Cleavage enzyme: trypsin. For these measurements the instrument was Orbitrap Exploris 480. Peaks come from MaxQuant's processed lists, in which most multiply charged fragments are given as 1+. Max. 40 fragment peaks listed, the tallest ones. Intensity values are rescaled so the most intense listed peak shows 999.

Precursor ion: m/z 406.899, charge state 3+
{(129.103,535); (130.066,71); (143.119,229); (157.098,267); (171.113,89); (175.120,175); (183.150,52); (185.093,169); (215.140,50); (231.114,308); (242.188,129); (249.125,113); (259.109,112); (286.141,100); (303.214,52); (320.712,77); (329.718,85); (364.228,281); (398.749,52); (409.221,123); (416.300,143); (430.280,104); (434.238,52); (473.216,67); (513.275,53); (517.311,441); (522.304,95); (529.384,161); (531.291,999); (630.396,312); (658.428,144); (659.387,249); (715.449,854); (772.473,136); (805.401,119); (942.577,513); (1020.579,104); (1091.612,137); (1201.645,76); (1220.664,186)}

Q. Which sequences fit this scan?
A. EFGLLKPTSAR 0.99

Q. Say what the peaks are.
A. 531.291 y5; 942.577 y9; 659.387 y6; 175.120 y1; 772.473 y7; 249.125 a2; 259.109 b2-H2O; 286.141 internal PTS; 434.238 y4

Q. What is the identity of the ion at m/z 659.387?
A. The annotation at m/z 659.387 is y6, which stands for the last 6 residues (KPTSAR), charge 1+.

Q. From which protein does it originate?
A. Zinc finger protein 638 (ZNF638, Q14966), residues 1436 to 1446.

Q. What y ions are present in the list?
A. y1, y4, y5, y6, y7 and y9.